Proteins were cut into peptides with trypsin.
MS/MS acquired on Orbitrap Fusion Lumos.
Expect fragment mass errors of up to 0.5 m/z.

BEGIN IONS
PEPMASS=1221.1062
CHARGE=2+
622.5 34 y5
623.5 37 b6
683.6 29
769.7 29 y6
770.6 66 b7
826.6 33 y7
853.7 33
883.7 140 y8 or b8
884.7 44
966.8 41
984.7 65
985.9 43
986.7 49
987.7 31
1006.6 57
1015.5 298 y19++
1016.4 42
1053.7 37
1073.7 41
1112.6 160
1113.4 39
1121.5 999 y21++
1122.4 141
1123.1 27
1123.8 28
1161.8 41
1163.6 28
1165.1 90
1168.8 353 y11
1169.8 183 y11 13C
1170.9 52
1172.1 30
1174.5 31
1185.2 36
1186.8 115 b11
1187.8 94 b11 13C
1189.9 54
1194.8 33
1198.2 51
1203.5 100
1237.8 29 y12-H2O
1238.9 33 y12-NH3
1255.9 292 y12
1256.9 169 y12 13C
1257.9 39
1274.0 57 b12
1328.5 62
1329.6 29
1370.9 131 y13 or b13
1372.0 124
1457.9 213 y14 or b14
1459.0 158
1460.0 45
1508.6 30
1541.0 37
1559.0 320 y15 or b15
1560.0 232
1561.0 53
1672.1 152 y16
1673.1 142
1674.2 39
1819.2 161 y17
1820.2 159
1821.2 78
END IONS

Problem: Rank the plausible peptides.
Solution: ISPDPIFLTSDSPSTGGFYAVNR [confident]

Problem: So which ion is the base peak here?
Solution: The peak at m/z 1121.5 is y21++: the last 21 residues (PDPIFLTSDSPSTGGFYAVNR), charge 2+.

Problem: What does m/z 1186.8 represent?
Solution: m/z 1186.8 = b11; the first 11 residues (ISPDPIFLTSD), charge 1+.